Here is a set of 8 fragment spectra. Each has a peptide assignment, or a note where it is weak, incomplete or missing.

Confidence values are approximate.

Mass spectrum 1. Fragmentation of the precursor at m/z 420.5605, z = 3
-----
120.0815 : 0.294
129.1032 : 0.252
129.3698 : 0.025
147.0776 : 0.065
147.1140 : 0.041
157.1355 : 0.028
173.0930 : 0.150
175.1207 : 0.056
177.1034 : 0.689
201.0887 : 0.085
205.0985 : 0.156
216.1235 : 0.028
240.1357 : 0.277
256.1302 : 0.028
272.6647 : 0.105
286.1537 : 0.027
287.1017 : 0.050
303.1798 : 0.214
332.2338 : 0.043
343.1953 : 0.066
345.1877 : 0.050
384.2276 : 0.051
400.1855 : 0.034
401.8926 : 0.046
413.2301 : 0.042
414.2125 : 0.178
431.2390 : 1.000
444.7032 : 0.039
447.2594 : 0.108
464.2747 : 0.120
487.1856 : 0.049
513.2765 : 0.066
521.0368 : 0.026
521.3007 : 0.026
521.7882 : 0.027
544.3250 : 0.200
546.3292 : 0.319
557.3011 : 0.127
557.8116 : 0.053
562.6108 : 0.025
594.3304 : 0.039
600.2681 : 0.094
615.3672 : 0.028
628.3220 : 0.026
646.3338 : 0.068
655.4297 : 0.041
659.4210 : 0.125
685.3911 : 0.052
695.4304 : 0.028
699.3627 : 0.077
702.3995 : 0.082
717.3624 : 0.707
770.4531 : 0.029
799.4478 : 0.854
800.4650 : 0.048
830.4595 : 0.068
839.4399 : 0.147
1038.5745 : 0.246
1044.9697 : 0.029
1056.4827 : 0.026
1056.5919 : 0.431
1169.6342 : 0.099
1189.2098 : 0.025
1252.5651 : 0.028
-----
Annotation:
m/z 546.3292: y5
m/z 129.1032: y1-H2O
m/z 173.0930: a2
m/z 659.4210: y6
m/z 447.2594: y4
m/z 1169.6342: y11-H2O
m/z 600.2681: b6
m/z 201.0887: b2
m/z 487.1856: b5
m/z 332.2338: y3
m/z 147.1140: y1
Matches:
1) AEDGNLIVDGKK selected as M+1 (90%)
Elemental formula: C53H91N15O20
Protein: Glyceraldehyde-3-phosphate dehydrogenase (A0A0B6VT90)

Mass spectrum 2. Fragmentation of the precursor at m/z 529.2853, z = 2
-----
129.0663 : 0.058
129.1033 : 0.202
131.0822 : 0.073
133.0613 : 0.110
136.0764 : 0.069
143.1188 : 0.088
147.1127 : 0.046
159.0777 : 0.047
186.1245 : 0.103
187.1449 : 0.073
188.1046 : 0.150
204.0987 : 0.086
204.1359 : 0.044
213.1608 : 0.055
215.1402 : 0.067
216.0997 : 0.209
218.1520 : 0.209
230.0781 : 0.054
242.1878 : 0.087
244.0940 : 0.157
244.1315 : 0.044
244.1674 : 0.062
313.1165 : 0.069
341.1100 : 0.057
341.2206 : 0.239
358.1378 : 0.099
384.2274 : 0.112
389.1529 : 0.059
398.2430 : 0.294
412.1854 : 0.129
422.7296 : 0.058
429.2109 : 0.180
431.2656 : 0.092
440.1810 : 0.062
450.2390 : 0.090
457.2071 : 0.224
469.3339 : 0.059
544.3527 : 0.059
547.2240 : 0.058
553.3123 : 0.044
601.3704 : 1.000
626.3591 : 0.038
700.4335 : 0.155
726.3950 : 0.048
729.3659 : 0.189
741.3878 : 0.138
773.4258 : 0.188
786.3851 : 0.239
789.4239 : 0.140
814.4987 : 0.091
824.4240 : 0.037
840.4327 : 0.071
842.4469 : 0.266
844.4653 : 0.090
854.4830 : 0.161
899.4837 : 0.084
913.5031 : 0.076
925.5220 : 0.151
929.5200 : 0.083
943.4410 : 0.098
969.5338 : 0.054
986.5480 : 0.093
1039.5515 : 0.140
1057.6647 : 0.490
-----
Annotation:
m/z 601.3704: y6
m/z 457.2071: b5
m/z 216.0997: a3
m/z 218.1520: y2
m/z 429.2109: a5
m/z 244.0940: b3
m/z 700.4335: y7
m/z 384.2274: internal NVGL
m/z 358.1378: b4
m/z 986.5480: y10
m/z 431.2656: y4
m/z 814.4987: y8
m/z 929.5200: y9
m/z 840.4327: b9
m/z 440.1810: b5-NH3
m/z 544.3527: y5
m/z 129.0663: b2
m/z 341.1100: b4-NH3
Matches:
1) AGDNVGLNVKA (99%)
Elemental formula: C44H76N14O16
Protein: Elongation factor 1 alpha-like protein (C1K9U9)

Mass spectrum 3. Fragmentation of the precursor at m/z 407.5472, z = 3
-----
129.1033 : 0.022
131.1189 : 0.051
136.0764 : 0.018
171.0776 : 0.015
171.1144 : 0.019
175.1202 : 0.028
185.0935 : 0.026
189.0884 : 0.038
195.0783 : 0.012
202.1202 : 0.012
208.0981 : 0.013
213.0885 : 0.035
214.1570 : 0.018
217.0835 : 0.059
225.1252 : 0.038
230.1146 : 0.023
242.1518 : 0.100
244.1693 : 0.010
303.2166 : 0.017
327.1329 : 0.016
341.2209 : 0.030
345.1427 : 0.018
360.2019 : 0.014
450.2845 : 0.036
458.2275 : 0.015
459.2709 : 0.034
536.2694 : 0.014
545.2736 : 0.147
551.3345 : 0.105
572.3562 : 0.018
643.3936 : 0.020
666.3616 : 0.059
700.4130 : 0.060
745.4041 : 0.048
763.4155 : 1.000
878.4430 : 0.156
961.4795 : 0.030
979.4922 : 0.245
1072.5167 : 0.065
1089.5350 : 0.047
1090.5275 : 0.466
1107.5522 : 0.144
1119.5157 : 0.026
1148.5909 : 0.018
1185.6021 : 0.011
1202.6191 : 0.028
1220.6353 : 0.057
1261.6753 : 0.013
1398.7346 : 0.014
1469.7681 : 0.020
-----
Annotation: -
Matches: no reliable match

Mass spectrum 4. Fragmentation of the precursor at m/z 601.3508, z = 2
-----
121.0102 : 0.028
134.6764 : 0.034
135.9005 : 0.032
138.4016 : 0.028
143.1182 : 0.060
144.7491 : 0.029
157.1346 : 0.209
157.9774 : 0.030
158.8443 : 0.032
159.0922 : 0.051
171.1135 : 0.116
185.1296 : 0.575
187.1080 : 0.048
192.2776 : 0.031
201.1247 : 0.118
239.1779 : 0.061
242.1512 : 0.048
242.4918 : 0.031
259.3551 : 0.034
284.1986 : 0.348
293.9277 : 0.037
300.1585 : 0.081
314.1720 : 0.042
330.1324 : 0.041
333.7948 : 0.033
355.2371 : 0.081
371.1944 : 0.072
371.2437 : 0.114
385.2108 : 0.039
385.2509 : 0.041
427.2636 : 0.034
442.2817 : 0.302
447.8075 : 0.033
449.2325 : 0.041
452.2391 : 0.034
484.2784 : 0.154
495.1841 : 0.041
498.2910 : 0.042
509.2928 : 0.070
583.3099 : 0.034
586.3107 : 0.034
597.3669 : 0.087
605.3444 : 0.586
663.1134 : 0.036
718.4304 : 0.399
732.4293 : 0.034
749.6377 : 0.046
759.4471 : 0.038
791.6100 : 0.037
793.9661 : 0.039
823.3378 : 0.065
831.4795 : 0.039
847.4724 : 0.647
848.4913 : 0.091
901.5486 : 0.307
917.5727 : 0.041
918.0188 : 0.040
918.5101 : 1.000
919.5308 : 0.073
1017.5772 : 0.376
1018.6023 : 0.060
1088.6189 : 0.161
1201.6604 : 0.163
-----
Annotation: -
Matches: unidentified

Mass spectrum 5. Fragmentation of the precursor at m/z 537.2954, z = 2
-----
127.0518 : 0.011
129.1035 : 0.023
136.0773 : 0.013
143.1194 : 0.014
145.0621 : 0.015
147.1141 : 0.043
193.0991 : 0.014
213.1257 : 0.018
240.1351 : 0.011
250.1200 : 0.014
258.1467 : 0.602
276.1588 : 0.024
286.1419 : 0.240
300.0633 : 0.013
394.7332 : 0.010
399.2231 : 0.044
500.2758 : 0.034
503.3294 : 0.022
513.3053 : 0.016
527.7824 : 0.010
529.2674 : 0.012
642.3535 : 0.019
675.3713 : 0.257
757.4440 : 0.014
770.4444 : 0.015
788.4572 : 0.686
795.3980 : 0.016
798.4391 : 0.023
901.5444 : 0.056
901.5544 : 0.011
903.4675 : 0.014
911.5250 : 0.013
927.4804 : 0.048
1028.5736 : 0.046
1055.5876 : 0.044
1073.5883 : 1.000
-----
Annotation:
m/z 1073.5883: prec
m/z 788.4572: y7
m/z 258.1467: a2
m/z 675.3713: y6
m/z 286.1419: b2
m/z 901.5444: y8
m/z 927.4804: b8
m/z 399.2231: b3
m/z 147.1141: y1
m/z 276.1588: y2
m/z 798.4391: b7
m/z 129.1035: y1-H2O
m/z 503.3294: y4
m/z 145.0621: a1
m/z 770.4444: y7-H2O
m/z 394.7332: y7++
Matches:
1) [Carbamidomethyl]-DILGDKVEK (85%)
2) D[Carbamidomethyl]ILGDKVEK (5%)
The peaks do not settle the modification site.
Elemental formula: C46H80N12O17
Protein: Heat shock protein 90 (HSP-90, Q8I8Z4)

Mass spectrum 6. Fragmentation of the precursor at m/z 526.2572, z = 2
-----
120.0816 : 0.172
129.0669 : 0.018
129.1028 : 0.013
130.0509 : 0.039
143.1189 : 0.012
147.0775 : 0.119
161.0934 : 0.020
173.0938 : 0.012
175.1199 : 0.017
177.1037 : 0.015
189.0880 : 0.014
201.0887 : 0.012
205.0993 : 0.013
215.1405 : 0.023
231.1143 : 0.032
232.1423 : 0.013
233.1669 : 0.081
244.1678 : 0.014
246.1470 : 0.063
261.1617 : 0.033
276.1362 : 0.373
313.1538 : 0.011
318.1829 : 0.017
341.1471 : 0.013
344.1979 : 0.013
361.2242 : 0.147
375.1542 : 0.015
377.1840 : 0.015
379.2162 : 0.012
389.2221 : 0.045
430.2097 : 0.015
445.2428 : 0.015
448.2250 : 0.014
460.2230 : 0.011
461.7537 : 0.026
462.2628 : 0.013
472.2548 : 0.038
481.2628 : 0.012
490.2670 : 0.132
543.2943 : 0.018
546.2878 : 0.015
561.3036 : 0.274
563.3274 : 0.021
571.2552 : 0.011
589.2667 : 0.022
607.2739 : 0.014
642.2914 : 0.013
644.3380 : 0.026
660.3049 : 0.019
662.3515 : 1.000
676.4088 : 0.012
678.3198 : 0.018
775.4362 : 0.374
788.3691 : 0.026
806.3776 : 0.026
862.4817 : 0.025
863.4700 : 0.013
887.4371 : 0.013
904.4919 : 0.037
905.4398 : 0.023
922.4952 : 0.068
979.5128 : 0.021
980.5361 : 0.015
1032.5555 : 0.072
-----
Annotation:
m/z 120.0816: immonium F
m/z 147.0775: y1
m/z 246.1470: y2
m/z 130.0509: y1-NH3
m/z 788.3691: b8-H2O
m/z 806.3776: b8
m/z 905.4398: b9
m/z 589.2667: b6-H2O
m/z 660.3049: b7-H2O
m/z 678.3198: b7
m/z 129.0669: y1-H2O
m/z 445.2428: y4
m/z 546.2878: y5
m/z 607.2739: b6
m/z 341.1471: b4-H2O
m/z 887.4371: b9-H2O
m/z 173.0938: a2
m/z 201.0887: b2
Matches:
1) EAGTFTAQVQ (90%)
Elemental formula: C45H70N12O17
Protein: Elongation factor 1 alpha-like protein (C1K9U9)

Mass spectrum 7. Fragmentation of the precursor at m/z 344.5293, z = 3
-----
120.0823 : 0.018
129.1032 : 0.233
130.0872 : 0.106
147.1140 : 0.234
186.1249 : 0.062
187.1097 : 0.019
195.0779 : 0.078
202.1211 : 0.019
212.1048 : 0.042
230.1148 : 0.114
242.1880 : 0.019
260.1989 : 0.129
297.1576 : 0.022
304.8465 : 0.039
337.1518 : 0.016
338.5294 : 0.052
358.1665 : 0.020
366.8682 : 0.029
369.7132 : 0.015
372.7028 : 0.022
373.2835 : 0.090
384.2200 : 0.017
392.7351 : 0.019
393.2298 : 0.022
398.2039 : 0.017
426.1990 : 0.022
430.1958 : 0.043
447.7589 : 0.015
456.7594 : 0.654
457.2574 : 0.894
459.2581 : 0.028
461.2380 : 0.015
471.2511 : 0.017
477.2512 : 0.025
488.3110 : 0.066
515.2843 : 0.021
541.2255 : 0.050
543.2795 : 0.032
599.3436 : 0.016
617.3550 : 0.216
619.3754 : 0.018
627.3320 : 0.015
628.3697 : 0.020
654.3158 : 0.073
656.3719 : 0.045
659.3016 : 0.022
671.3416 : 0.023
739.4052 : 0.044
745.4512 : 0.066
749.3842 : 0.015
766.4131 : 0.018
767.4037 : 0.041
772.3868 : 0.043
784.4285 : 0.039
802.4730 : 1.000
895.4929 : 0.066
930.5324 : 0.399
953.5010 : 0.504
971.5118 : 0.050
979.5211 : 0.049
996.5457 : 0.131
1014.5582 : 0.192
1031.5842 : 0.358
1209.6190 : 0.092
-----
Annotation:
m/z 802.4730: y7
m/z 457.2574: y8-NH3++
m/z 456.7594: y8-H2O++
m/z 930.5324: y8
m/z 1031.5842: prec
m/z 147.1140: y1
m/z 129.1032: y1-H2O
m/z 260.1989: y2
m/z 230.1148: b2
m/z 130.0872: y1-NH3
m/z 338.5294: prec-H2O+++
m/z 772.3868: b7
m/z 212.1048: b2-H2O
m/z 393.2298: y7-NH3++
m/z 242.1880: y2-H2O
m/z 202.1211: a2
m/z 392.7351: y7-H2O++
Matches:
1) TQQLTAELK (98%)
Elemental formula: C44H78N12O16
Protein: Alpha-2-macroglobulin (A2M, Q7SIH1)

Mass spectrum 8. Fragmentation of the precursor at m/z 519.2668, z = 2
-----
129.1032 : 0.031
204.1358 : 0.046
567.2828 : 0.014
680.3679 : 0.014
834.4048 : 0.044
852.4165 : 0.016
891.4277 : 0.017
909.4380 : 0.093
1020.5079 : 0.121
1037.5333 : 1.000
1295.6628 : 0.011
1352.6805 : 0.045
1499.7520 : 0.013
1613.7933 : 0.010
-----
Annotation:
m/z 1037.5333: prec
m/z 129.1032: y1-H2O
m/z 891.4277: b8
m/z 567.2828: y5
Matches:
1) LTQQSFDAK (75%)

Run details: Sample from Diplonema papillatum. Enzyme used for proteolysis: trypsin. Instrument used: LTQ Orbitrap Elite. The peak lists were processed by MaxQuant, which moves fragments of known charge to their 1+ m/z.